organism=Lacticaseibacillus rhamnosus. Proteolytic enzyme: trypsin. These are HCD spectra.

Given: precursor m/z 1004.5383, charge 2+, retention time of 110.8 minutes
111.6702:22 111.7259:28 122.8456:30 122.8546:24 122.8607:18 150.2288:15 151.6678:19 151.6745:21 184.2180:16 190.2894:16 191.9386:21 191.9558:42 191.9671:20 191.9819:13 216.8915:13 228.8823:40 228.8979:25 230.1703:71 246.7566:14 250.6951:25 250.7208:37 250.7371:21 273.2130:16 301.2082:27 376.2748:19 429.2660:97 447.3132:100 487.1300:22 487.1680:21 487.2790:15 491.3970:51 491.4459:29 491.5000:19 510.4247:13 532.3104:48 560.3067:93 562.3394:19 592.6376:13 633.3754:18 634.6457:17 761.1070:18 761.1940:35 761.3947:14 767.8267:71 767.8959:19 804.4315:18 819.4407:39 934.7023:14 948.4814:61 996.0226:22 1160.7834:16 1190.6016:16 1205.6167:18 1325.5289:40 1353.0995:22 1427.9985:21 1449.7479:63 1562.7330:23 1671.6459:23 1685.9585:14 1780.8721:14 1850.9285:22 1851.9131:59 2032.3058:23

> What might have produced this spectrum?
(tmt)-AQMPFGSIEGEANAK(tmt)
Match probability: 99%
Also possible: -

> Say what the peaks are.
230.1703 -> cleaved tag, 273.2130 -> a1, 301.2082 -> b1, 376.2748 -> y1, 429.2660 -> b2, 447.3132 -> y2, 532.3104 -> a3, 560.3067 -> b3, 804.4315 -> b5, 948.4814 -> b7, 996.0226 -> prec-NH3(2+), 1190.6016 -> b9

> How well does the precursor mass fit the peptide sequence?
From the calculated m/z, 1004.5323, an error of +5.9 ppm follows.